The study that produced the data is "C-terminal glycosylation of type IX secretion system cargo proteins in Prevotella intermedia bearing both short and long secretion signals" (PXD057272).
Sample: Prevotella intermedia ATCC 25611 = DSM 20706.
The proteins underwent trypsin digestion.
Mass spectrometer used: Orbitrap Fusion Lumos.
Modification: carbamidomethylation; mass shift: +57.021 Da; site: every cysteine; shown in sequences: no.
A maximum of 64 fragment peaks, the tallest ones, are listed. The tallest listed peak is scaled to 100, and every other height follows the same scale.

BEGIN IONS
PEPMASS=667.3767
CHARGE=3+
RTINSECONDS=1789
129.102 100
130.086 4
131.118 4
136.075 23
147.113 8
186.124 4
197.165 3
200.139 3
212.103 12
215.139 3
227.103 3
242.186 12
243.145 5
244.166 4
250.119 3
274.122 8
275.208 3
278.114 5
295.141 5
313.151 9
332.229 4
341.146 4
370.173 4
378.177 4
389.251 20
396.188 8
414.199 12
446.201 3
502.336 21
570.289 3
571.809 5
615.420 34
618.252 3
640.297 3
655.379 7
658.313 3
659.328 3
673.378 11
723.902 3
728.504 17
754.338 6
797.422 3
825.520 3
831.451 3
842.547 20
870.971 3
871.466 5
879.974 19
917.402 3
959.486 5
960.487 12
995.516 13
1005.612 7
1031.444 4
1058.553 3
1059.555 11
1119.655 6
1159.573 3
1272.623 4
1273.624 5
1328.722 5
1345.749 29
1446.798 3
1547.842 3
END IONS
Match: IKPNTTPENYNILIGGKK
Confidence: 99%
Modifications: none
Formula: C90H150N24O27
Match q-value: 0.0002
Termini: one end was not made by the enzyme
Ions assigned: y1-18 = 129.10, y6 = 615.42, y12 = 1345.75, Y immonium = 136.08, y5 = 502.34, y4 = 389.25, y8 = 842.55, y16(2+) = 879.97, y7 = 728.50, b9 = 995.52, b2 = 242.19, internal-PN = 212.10, internal-PNTT = 414.20, y12(2+) = 673.38, internal-PNT = 313.15, y1 = 147.11, b6 = 655.38, y9 = 1005.61, y10 = 1119.66, internal-PNT-18 = 295.14, internal-GGK = 243.15, y16-17(2+) = 871.47, internal-NY = 278.11, b11 iso1 = 1273.62, y12-17 = 1328.72, b11 = 1272.62, internal-PEN = 341.15, y3 = 332.23, y1-17 = 130.09, internal-GK = 186.12, internal-PNTTPE = 640.30, internal-PE = 227.10, internal-NY-28 = 250.12, y16-18(2+) = 870.97, y2 = 275.21, y13 = 1446.80, y14 = 1547.84, internal-PENYN = 618.25, y8-17 = 825.52, y15(2+) = 831.45, y13(2+) = 723.90